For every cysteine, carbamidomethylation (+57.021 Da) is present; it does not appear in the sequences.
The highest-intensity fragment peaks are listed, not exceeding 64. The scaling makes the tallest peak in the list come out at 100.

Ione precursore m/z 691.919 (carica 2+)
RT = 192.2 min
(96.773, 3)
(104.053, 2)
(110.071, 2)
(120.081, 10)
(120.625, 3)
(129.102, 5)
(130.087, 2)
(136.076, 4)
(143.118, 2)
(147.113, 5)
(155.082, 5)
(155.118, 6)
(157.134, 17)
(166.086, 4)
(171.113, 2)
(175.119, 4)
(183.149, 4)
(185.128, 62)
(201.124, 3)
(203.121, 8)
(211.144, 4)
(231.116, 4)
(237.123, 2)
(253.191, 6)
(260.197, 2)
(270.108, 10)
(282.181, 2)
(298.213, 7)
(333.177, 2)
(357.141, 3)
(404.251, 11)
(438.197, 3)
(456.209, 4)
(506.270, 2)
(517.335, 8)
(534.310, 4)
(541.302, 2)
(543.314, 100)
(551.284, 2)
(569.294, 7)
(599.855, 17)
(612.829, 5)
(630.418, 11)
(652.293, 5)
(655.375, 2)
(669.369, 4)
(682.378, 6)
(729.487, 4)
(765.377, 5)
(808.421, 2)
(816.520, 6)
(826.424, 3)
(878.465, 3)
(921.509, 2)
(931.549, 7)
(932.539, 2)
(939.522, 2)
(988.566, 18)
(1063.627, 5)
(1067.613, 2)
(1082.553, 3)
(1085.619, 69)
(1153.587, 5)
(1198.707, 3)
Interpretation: LALPGDSVLIGSLK, 99%
Chemical formula: C63H111N15O19; Theoretical neutral mass: 1381.8181 Da; Share of listed intensity explained: 77%; Neutral mass: 1381.823 Da
Explained peaks:
ion	m/z
y1	147.113
y2	260.197
y4	404.251
y5	517.335
y6	630.418
y7	729.487
y8	816.520
y9	931.549
y10	988.566
y11	1085.619
y11++	543.314
y12	1198.707
y12++	599.855
b2	185.128
b3	298.213
y1-H2O	129.102
y1-NH3	130.087
y11-H2O	1067.613
y11-H2O++	534.310
a2	157.134
internal IG-CO	143.118
internal PG	155.082
internal IG	171.113
internal LP-CO	183.149
internal SL	201.124
internal LP	211.144
internal PGD	270.108
internal ALP	282.181
internal PGDS	357.141
internal PGDSV	456.209
internal PGDSVL	569.294

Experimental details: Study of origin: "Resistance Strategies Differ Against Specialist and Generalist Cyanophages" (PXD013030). Recorded for this sample: organism: Synechococcus; treatment: cyanophage infection. The sample was digested using trypsin. The spectra come from Q Exactive, and fragmentation was by HCD.